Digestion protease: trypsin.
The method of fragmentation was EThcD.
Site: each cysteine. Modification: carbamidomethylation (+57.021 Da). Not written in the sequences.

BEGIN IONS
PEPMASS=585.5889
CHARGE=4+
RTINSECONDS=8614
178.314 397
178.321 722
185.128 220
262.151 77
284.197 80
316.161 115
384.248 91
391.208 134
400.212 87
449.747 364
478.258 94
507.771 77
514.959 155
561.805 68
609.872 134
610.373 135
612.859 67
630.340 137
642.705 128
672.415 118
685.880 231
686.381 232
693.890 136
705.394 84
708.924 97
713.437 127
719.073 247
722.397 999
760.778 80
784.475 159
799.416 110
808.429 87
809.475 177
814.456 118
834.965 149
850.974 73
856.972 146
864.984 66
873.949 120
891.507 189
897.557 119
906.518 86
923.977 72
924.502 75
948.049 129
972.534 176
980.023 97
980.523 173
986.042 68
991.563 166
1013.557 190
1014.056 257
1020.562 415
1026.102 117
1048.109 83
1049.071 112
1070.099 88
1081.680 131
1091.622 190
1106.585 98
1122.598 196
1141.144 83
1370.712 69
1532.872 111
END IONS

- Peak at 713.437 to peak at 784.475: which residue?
  A gap of 71.038 fits alanine (A), residue mass 71.037.

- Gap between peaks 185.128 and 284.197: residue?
  Subtraction gives 99.069, which matches the residue mass of valine (V) (99.068).

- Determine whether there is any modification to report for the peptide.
  No, nothing to report.

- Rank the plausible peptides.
  IAVMPLAALALHTPDHILSLSR (firm)

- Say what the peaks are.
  [(185.128, "b2"), (262.151, "y2"), (284.197, "b3"), (561.805, "z10(2+)"), (609.872, "c12(2+)"), (610.373, "c12(2+) iso1"), (630.340, "z11(2+)"), (672.415, "z6"), (685.880, "y12-18(2+)"), (686.381, "y12-18(2+) iso1"), (708.924, "c14(2+)"), (713.437, "c7"), (719.073, "y20(3+)"), (722.397, "z13(2+)"), (784.475, "c8"), (809.475, "z7"), (814.456, "z15(2+)"), (834.965, "c16(2+)"), (891.507, "c17(2+)"), (897.557, "c9"), (906.518, "z17(2+)"), (924.502, "z8"), (948.049, "c18(2+)"), (991.563, "c19(2+)"), (1020.562, "z19(2+)"), (1048.109, "c20(2+)"), (1070.099, "z20(2+)"), (1081.680, "c11"), (1091.622, "c21(2+)"), (1122.598, "z10")]